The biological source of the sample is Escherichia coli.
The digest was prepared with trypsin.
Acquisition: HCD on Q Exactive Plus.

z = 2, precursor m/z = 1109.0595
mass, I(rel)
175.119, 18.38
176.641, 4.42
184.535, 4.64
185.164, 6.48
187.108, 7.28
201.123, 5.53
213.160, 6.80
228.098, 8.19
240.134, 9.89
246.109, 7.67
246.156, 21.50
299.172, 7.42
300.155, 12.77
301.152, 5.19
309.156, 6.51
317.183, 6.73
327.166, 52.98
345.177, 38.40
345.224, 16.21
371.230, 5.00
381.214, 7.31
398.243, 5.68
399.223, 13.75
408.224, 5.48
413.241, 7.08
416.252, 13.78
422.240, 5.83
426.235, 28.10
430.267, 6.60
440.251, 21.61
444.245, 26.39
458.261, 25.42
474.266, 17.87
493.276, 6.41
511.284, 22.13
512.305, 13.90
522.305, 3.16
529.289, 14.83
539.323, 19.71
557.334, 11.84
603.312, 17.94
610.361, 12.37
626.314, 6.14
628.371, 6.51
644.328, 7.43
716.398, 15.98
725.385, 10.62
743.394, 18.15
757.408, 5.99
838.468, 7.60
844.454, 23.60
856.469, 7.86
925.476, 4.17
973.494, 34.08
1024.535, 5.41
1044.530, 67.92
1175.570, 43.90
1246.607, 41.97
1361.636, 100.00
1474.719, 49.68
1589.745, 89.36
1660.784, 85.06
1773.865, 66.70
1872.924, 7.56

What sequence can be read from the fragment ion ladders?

With m/z 1109.0595 and charge 2+, the precursor has a neutral mass of 2216.104 Da.

The y ions, taken from the C-terminus, build up from water plus a proton (19.018):
y1 175.119: +156.101 = R
y2 246.156: +71.037 = A
y3 345.224: +99.068 = V
y4 474.266: +129.042 = E
y5 603.312: +129.046 = E
y6 716.398: +113.086 = L/I
y7 844.454: +128.056 = Q
y8 973.494: +129.040 = E
y9 1044.530: +71.036 = A
y10 1175.570: +131.040 = M
y11 1246.607: +71.037 = A
y12 1361.636: +115.029 = D
y13 1474.719: +113.083 = L/I
y14 1589.745: +115.026 = D
y15 1660.784: +71.039 = A
y16 1773.865: +113.081 = L/I
Last y -> MH+ (whole peptide): 443.25 = an unread stretch

We read the b series from the N-terminus, starting from a proton (1.007):
b2 187.108: +186.101 = a gap that may be S + V (this step gives no order)
b4 345.177: +158.069 = a gap that may be A + S, or G + T (this step gives no order)
b5 444.245: +99.068 = V
b6 557.334: +113.089 = L/I
b7 628.371: +71.037 = A
b8 743.394: +115.023 = D
b9 856.469: +113.075 = L/I

Result: (186.101 Da)(158.069 Da)VLADLDAMAEQLEEVAR, incomplete where a mass is shown. Read L as L or I.

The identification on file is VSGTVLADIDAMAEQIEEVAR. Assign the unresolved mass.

The gap of 186.101 is VS, calculated 186.100.
The gap of 158.069 is GT, calculated 158.069.
The whole peptide comes to 2216.099 Da, against 2216.104 measured.

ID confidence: confident
Labelled peaks: 175.119 is y1 | 185.164 is VL-CO internal | 187.108 is b2 | 201.123 is TV internal | 213.160 is VL internal | 228.098 is SGT-H2O internal | 246.109 is SGT internal | 246.156 is y2 | 300.155 is LAD internal | 317.183 is a4 | 327.166 is b4-H2O | 345.177 is b4 | 345.224 is y3 | 371.230 is GTVL internal | 399.223 is VLAD internal | 413.241 is LADI internal | 416.252 is a5 | 426.235 is b5-H2O | 444.245 is b5 | 474.266 is y4 | 539.323 is b6-H2O | 557.334 is b6 | 603.312 is y5 | 610.361 is b7-H2O | 628.371 is b7 | 716.398 is y6 | 725.385 is b8-H2O | 743.394 is b8 | 838.468 is b9-H2O | 844.454 is y7 | 856.469 is b9 | 973.494 is y8 | 1024.535 is b11-H2O | 1044.530 is y9 | 1175.570 is y10 | 1246.607 is y11 | 1361.636 is y12 | 1474.719 is y13 | 1589.745 is y14 | 1660.784 is y15 | 1773.865 is y16